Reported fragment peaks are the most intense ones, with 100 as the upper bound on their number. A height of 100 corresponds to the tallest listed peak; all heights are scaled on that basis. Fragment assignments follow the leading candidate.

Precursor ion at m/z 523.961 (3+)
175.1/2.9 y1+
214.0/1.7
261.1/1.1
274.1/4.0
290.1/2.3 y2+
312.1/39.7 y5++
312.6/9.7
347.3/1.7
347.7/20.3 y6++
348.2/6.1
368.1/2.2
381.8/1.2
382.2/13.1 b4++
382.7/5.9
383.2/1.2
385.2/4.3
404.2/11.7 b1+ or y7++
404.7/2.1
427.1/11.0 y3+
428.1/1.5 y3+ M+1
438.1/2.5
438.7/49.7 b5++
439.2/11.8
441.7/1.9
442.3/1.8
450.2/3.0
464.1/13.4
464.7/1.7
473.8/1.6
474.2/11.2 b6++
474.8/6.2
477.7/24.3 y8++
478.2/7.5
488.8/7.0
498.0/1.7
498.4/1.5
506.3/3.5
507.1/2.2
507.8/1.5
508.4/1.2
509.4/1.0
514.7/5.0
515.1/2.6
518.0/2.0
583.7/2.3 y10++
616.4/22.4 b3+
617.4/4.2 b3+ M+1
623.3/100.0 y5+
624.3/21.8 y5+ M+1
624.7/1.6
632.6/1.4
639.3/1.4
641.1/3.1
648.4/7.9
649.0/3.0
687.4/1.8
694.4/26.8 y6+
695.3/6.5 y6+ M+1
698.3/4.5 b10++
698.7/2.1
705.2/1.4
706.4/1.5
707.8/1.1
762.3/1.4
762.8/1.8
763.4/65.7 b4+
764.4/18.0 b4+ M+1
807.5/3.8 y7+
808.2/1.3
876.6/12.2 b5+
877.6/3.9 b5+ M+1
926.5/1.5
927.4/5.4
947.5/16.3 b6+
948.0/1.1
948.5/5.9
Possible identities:
1. [+304.2071]-VPDFLAPVHDR - secure
Modified residues: a TMTpro tag on the N-terminus; Formula: C66[13C]7H113N17[15N]2O19; Intensity explained: 75%; Protein match: L-lysine N6-monooxygenase MbtG (KY5_2922, A0A291Q817); Species: Streptomyces formicae; Measured neutral mass: 1568.861 Da; Order not shown by the fragments: P2-D3, P7-V8

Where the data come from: The sample derives from Streptomyces formicae. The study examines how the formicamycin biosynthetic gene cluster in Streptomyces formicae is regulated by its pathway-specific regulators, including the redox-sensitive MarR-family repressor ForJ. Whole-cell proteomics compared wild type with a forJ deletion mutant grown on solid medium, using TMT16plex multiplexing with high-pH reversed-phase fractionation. Recorded for this sample: material: whole-cell biomass; medium: SFM agar; time: 5 days growth. Proteins were proteolysed with trypsin. Instrument used: Orbitrap Eclipse. Fragmentation used: CID. Expect fragment mass errors of up to 0.5 m/z.